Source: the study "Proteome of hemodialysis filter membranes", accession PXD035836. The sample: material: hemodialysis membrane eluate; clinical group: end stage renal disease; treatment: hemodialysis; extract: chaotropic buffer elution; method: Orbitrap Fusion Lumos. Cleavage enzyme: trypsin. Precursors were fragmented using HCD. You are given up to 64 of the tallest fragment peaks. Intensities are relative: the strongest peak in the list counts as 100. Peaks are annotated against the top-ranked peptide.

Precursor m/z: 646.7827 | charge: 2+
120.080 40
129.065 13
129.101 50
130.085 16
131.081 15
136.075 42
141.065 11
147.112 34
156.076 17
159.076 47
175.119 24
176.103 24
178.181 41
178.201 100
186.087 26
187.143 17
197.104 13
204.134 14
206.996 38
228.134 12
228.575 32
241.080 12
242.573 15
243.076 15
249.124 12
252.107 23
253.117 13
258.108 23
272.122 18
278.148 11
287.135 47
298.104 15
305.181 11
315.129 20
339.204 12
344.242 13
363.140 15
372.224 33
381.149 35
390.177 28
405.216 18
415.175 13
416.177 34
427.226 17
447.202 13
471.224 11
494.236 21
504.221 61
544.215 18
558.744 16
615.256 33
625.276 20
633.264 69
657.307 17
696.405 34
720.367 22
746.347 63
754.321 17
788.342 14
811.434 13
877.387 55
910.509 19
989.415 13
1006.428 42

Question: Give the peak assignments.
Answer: 633.264 = y6, 746.347 = y7, 504.221 = y5, 877.387 = y8, 287.135 = b3, 159.076 = b2, 1006.428 = y9, 136.075 = immonium Y, 381.149 = internal EGGH, 416.177 = b4, 615.256 = y6-H2O, 390.177 = y3, 252.107 = internal GGH, 315.129 = internal GQE, 558.744 = y10-H2O++, 131.081 = a2, 253.117 = y2, 447.202 = y4, 415.175 = internal GGHY, 141.065 = b2-H2O

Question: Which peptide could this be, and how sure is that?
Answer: TGQEMIEGGHYA
Confidence: high, 99%
Competing matches: -

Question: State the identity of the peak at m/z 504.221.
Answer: m/z 504.221 is assigned as y5, that is, the last 5 residues (GGHYA), charge 1+.

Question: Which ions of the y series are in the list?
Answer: y2, y3, y4, y5, y6, y7, y8 and y9.

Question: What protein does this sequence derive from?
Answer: Spectrin alpha chain, erythrocytic 1 (SPTA1, P02549), residues 643 to 654.